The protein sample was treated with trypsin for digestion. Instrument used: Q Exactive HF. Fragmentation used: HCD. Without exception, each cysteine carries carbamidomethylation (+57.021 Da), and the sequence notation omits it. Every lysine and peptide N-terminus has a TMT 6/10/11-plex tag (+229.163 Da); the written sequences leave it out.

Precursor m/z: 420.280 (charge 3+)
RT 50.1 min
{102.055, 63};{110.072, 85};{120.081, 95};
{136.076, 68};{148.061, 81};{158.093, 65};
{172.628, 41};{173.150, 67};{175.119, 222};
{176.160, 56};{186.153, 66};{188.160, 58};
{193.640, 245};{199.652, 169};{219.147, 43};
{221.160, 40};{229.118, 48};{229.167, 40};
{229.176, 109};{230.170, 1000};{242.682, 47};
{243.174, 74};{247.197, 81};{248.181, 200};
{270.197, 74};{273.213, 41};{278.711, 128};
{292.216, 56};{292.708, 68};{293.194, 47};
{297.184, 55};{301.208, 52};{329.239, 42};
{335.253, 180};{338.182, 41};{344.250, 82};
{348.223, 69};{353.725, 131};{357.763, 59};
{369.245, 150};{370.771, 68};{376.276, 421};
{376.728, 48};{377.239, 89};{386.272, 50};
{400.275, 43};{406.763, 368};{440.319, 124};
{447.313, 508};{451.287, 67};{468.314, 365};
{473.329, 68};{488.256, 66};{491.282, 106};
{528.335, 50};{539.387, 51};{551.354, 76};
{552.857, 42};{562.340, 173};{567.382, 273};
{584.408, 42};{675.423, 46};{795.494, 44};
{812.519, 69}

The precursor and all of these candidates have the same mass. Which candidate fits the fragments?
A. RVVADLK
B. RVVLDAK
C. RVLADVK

B fits best. Matched fragment ions of the b and y series: 7 for A, 11 for B and 4 for C.

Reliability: 99%
Peak identities:
193.64,b_1++
230.17,intact tag
243.17,b_2++
292.71,b_3++
376.28,y_1
386.27,b_1
406.76,b_5++
447.31,y_2
468.31,b_2-NH3
562.34,y_3
567.38,b_3-NH3
584.41,b_3
675.42,y_4
795.49,b_5-NH3
812.52,b_5